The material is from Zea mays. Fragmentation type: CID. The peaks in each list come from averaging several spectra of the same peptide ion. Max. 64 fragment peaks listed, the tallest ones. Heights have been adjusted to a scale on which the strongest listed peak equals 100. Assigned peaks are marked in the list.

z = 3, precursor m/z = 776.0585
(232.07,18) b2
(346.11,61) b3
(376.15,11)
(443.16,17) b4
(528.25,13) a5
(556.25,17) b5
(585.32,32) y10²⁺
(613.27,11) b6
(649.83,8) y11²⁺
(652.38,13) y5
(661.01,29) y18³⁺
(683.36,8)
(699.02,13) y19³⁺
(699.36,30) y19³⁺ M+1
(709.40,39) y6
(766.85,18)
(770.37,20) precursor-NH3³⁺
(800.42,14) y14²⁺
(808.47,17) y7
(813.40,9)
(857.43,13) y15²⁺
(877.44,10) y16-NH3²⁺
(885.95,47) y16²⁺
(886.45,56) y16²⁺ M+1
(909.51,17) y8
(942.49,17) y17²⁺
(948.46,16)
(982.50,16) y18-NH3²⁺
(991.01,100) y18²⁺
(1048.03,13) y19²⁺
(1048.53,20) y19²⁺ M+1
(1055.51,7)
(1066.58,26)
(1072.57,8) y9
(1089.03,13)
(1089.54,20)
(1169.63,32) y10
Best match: C[Carbamidomethyl]ANPIGNSLTEPYTVGHNLLR
Confidence: 99%
Chemical formula: C100H160N30O32S
Calculated mass: 2325.1536 Da
Matched intensity: 85%
Bonds covered: 13 of 20